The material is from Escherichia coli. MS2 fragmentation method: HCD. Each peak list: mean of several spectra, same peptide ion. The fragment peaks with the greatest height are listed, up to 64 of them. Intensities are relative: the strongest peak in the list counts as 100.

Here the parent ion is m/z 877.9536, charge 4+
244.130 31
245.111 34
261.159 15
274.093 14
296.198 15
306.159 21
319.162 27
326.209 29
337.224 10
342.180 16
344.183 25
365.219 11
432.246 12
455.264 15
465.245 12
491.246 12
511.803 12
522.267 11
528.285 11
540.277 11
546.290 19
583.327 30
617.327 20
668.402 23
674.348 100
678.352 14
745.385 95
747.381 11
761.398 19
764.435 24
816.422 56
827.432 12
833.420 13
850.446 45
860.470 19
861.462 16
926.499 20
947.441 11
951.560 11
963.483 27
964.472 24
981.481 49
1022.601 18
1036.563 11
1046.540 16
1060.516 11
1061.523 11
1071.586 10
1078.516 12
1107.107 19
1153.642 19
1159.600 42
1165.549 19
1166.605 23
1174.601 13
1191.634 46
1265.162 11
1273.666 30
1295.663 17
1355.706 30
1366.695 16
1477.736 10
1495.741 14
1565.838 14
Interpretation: AGPGSLGPVNMPIPVVIDRTVAAMSDFAAGANIDGK, 90%
PTMs: none; Chemical formula: C153H250N42O48S2; Matched intensity: 56%; Protein match: Proline--tRNA ligase (proS, P16659); Location: 333-368; Stretches of unproven order: A1-G7, P8-N10, P14-V15, V16-A22, S25-D26, D34-K36
Ion assignments:
- 319.16: y(3)
- 432.25: y(4)
- 546.29: y(5)
- 617.33: y(6)
- 674.35: y(7)
- 745.39: y(8)
- 816.42: y(9)
- 963.48: y(10)
- 1165.55: y(12)
- 1061.52: y(21)^2
- 1159.60: y(23)^2
- 540.28: b(7)
- 850.45: b(10)
- 981.48: b(11)
- 1078.52: b(12)
- 1191.63: b(13)
- 1071.59: b(22)^2
- 1107.11: b(23)^2
- 1273.67: b(26)^2
- 528.29: y(5)-H2O
- 465.25: b(6)-H2O
- 522.27: b(7)-H2O
- 833.42: b(10)-NH3
- 964.47: b(11)-NH3
- 1060.52: b(12)-H2O
- 1174.60: b(13)-NH3
- 1265.16: b(26)-NH3^2
- 296.20: internal PVV
- 342.18: internal MPI